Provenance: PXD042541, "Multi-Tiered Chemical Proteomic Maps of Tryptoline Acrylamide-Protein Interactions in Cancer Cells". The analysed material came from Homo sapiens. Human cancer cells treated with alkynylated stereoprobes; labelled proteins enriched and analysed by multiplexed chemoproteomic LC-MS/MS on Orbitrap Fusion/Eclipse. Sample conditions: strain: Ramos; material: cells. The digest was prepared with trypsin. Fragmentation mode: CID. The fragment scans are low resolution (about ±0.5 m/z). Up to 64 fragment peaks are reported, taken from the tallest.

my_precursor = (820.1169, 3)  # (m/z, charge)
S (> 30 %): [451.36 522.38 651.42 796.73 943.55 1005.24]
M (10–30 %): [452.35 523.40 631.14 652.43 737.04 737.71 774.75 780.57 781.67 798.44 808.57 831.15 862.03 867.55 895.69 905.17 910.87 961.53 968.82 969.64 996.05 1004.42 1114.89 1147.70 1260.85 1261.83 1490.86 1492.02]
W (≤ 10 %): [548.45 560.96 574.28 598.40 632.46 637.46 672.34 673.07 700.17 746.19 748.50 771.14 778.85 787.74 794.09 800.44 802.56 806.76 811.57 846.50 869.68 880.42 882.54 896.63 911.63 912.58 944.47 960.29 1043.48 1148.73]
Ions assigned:
  451.36 y1 +K(tmtpro)
  522.38 y2 +A
  651.42 y3 +E
  780.57 y4 +E
  867.55 y5 +S
  632.46 b3 +(tmtpro)-VDL
  846.50 b5 +TL
  1147.70 b7 +DW
  1260.85 b8 +L
  631.14 b8²⁺
  1490.86 b10 +TE
  746.19 b10²⁺
  796.73 b11²⁺ +T
  1004.42 b15²⁺
  943.55 b6-H2O
  737.04 b10-H2O²⁺
  831.15 b12-H2O²⁺
  895.69 b13-H2O²⁺
  961.53 b6 or y14-H2O²⁺
  452.35 y1 13C
  523.40 y2 13C
  652.43 y3 13C
  781.67 y4 13C
  944.47 b6-H2O 13C
  1148.73 b7 13C
  1261.83 b8 13C
  1492.02 b10 13C
Match: (tmtpro)-VDLTLDWLTETSEEAK(tmtpro)
Confidence in the match: 0.99
Other candidates: none in contention
Formula: C97[13C]14H178N20[15N]4O37
Monoisotopic mass: 2457.3136 Da
Precursor mass error: +6.2 ppm
Matched intensity: 58%
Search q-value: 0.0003
From protein: Nuclear autoantigenic sperm protein (NASP, P49321)
Protein positions: 199-214
Species: Homo sapiens
Stretches of unproven order: V1-L3, T4-L5, D6-W7, T9-E10